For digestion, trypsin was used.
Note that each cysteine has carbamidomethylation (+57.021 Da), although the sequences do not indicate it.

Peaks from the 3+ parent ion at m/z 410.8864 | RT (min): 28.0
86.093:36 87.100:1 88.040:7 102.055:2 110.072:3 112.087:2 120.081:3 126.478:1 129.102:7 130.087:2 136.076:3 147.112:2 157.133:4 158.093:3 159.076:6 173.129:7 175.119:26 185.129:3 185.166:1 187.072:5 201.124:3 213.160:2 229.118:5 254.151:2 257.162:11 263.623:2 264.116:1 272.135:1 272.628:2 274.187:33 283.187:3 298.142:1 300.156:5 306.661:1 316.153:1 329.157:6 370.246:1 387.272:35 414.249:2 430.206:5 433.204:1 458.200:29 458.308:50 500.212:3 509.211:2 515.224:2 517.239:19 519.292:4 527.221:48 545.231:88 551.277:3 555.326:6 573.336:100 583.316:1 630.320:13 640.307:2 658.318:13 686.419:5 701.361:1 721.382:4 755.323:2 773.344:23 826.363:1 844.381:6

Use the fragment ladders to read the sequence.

The precursor at m/z 410.8864 with charge 3+ has a neutral mass of 1229.637 Da.

From a start of water plus a proton (19.018), the y ions read from the C-terminal end:
y1 175.119: +156.101 = R
y2 274.187: +99.068 = V
y3 387.272: +113.085 = L/I
y4 458.308: +71.036 = A
y5 573.336: +115.028 = D
y6 686.419: +113.083 = L/I
Going from the last y ion to the whole peptide (MH+): 544.23 = a stretch of undetermined residues

b series from the N-terminal end, starting value H+ (1.007):
b2 272.135: +271.128 = a gap (could be D + R, in either order)
b3 329.157: +57.022 = G
b4 458.200: +129.043 = E
b5 545.231: +87.031 = S
b6 658.318: +113.087 = L/I
b7 773.344: +115.026 = D
b8 844.381: +71.037 = A
The gap from the last b ion to the whole peptide (MH+, less water) is 368.25, which corresponds to a stretch of undetermined residues

Putting the steps together: [gap 271.128]GESLDALVR. This is not a full sequence. Mass does not tell L from I, so L stands for either.

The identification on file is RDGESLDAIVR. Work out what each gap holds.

The gap of 271.128 is RD, calculated 271.128.
Total: 1229.636 Da calculated, 1229.637 Da from the precursor.

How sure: 99%
Explained peaks: 88.040: imm(D), 102.055: imm(E), 112.087: imm(R-NH3), 157.133: int. AI-CO, 158.093: y1-NH3, 159.076: int. GE-CO, 173.129: int. SL-CO, 175.119: y1, 185.129: int. AI, 185.166: int. IV-CO, 187.072: int. GE, 201.124: int. SL, 213.160: int. IV, 229.118: int. LD, 257.162: y2-NH3, 264.116: b5-H2O++, 272.135: b2, 274.187: y2, 298.142: int. SLD-H2O, 300.156: int. LDA, 316.153: int. SLD, 329.157: b3, 370.246: y3-NH3, 387.272: y3, 430.206: a4, 458.200: b4, 458.308: y4, 517.239: a5, 527.221: b5-H2O, 545.231: b5, 555.326: y5-H2O, 573.336: y5, 630.320: a6, 640.307: b6-H2O, 658.318: b6, 686.419: y6, 773.344: b7, 826.363: b8-H2O, 844.381: b8